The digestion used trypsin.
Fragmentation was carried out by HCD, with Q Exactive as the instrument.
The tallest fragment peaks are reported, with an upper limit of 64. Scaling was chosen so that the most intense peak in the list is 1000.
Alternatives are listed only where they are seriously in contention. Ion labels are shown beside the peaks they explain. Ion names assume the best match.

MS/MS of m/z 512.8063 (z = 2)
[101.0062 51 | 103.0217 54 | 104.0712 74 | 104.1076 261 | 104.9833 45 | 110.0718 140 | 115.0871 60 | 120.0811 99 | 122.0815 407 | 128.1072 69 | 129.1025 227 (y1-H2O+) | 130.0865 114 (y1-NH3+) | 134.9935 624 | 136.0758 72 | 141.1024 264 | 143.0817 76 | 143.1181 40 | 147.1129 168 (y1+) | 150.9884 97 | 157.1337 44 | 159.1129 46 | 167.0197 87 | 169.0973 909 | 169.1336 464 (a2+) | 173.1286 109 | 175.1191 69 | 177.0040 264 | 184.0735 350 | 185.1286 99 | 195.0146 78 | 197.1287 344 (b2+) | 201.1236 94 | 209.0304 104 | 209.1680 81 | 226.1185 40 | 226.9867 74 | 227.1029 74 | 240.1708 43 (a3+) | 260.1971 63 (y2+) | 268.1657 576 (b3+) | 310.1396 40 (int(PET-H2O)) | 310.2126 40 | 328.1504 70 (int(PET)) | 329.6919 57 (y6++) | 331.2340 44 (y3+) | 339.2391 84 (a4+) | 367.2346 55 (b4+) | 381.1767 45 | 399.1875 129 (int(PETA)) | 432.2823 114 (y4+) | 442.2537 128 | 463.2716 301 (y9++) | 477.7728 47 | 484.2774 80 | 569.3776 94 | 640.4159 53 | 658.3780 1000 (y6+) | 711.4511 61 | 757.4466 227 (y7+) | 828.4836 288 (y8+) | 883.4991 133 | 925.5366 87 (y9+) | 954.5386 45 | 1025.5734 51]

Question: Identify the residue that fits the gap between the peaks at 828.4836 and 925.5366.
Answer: The observed gap, 97.0530, agrees with the residue mass of proline (P), 97.0528.

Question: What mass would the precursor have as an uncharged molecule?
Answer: From (m/z − 1.00728) × 2 we get 1023.598 Da.

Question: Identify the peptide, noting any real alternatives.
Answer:
  VPAVPETALK (prob. 0.99)

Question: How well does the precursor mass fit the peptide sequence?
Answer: The mass error is +1.6 ppm, as the calculated m/z is 512.8055.

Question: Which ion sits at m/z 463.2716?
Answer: Ion y9++ is the peak at m/z 463.2716: the last 9 residues (PAVPETALK), charge 2+.

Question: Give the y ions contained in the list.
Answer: y1, y2, y3, y4, y6, y7, y8 and y9.